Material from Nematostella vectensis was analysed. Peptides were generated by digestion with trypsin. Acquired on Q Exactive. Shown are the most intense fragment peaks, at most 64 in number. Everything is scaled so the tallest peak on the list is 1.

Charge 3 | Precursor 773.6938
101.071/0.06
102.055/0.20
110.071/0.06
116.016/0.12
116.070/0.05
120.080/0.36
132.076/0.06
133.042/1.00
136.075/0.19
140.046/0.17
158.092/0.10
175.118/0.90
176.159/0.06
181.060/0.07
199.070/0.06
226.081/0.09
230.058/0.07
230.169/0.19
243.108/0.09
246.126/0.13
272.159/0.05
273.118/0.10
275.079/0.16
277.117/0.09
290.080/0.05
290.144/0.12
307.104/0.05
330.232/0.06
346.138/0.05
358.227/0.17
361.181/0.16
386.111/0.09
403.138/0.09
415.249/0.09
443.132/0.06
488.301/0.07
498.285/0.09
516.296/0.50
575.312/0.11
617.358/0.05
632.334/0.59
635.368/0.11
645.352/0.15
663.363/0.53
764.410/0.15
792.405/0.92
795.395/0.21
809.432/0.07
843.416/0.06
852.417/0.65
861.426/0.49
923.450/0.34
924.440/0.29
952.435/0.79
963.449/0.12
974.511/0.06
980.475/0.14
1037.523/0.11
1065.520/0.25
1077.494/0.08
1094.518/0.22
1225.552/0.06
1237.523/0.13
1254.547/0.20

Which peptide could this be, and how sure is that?
(+229.16)-QGTFEC(+57.02)IC(+57.02)NQGYGLTADR (confidence 0.99)

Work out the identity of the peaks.
y1 at 175.118, y2 at 290.144, y3 at 361.181, y5 at 575.312, y6 at 632.334, y7 at 795.395, y8 at 852.417, y9 at 980.475, y10 at 1094.518, y11 at 1254.547, b1 at 358.227, b2 at 415.249, b3 at 516.296, b4 at 663.363, b5 at 792.405, b6 at 952.435, b7 at 1065.520, b8 at 1225.552, y1-NH3 at 158.092, y2-NH3 at 273.118, y9-NH3 at 963.449, y10-NH3 at 1077.494, y11-NH3 at 1237.523, b3-H2O at 498.285, b4-H2O at 645.352, a1 at 330.232, a3 at 488.301, a4 at 635.368, a5 at 764.410, a6 at 924.440, a7 at 1037.523, internal NQ at 243.108, internal GLT at 272.159, internal C(+57.02)N at 275.079, internal FE at 277.117, internal EC(+57.02) at 290.080, internal C(+57.02)NQ at 403.138, imm Q at 101.071, imm E at 102.055, imm F at 120.080, imm C(cam) at 133.042, imm Y at 136.075, tag ion at 230.169

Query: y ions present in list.
y1, y2, y3, y5, y6, y7, y8, y9, y10 and y11.

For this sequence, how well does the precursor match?
From the calculated m/z, 773.6947, an error of -1.2 ppm follows.

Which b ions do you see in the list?
b1, b2, b3, b4, b5, b6, b7 and b8.

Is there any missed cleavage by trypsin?
None present.